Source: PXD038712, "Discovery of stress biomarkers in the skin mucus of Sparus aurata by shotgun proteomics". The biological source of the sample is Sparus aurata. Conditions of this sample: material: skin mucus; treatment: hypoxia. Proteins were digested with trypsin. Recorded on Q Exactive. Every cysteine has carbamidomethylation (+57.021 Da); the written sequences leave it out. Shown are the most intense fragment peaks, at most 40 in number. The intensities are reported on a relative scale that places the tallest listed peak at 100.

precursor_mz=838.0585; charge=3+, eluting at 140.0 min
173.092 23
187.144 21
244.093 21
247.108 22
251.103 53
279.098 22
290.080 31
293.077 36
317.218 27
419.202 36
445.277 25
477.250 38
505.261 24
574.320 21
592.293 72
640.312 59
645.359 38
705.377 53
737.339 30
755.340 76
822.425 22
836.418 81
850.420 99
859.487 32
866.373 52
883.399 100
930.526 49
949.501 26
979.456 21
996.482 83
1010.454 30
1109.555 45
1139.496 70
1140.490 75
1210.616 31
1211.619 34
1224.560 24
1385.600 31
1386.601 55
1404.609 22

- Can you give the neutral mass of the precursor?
  2511.154 Da, the result of (m/z minus 1.00728) times 3.

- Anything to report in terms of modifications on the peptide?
  No, nothing to report.

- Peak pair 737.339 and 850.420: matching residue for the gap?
  Observed 113.081, residue mass 113.084, matched to leucine or isoleucine (L/I).

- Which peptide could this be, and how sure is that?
  RFDFNGLCEYTLLQDYCGIK (0.99)

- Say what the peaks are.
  {"internal QD": 244.09, "internal DY-CO": 251.10, "internal DY": 279.10, "internal CE": 290.08, "y3": 317.22, "b3": 419.20, "y4": 477.25, "y5": 640.31, "b6": 737.34, "y6": 755.34, "a7": 822.43, "b7": 850.42, "y7-NH3": 866.37, "y7": 883.40, "y8-NH3": 979.46, "y8": 996.48, "b8": 1010.45, "b9": 1139.50, "b9 iso1": 1140.49, "y10": 1210.62, "y10 iso1": 1211.62, "b11-H2O": 1385.60}

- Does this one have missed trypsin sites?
  Cleavage did not occur after R1; the total is 1.

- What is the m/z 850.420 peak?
  m/z 850.420 is identified as b7, representing the first 7 residues (RFDFNGL), charge 1+.